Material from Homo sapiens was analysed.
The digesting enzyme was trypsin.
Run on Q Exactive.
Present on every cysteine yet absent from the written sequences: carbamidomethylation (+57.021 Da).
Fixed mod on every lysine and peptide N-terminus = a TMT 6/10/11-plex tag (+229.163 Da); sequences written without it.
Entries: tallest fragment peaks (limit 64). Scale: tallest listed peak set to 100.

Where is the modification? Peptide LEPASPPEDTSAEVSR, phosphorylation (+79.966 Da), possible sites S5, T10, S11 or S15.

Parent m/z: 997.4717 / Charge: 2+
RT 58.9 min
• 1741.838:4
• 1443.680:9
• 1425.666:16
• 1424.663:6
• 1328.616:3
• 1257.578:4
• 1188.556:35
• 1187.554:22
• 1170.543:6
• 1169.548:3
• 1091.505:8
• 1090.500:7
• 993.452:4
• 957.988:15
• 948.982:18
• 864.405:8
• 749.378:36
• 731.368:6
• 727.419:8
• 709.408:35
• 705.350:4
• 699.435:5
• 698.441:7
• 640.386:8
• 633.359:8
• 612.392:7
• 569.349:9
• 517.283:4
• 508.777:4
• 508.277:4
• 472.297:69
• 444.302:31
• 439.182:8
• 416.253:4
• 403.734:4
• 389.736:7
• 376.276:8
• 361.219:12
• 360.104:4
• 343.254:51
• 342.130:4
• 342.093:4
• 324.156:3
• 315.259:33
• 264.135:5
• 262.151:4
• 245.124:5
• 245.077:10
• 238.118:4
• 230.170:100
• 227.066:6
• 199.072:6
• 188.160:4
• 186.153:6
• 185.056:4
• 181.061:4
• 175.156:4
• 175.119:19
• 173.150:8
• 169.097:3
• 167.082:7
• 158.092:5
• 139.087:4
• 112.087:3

y7 at 749.378, y8 at 864.405 and y11 at 1187.554 can be matched with the modification on S5, but not with it on T10. The signal assigned to y7 at 749.378, y8 at 864.405 and y11 at 1187.554 is compatible with S5 and not with S11. The assignment to S5 agrees with y3 at 361.219, y7 at 749.378 and y11 at 1187.554, while the assignment to S15 does not. Site assignment: S5 (LEPAS[+79.9663]PPEDTSAEVSR).

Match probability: 99%
Ions assigned: {"175.119": "y1", "262.151": "y2", "361.219": "y3", "749.378": "y7", "864.405": "y8", "993.452": "y9", "1090.500": "y10", "1187.554": "y11", "343.254": "b1", "472.297": "b2", "569.349": "b3", "640.386": "b4", "158.092": "y1-17", "245.124": "y2-17", "731.368": "y7-18", "1169.548": "y11-18", "1424.663": "y14-98", "709.408": "b5-98", "315.259": "a1", "444.302": "a2", "612.392": "a4", "169.097": "internal PA", "227.066": "internal ED-18", "245.077": "internal ED", "324.156": "internal PPE", "342.130": "internal PED", "439.182": "internal PPED", "112.087": "Imm-R-17", "230.170": "whole tag", "1091.505": "y10 M+1"}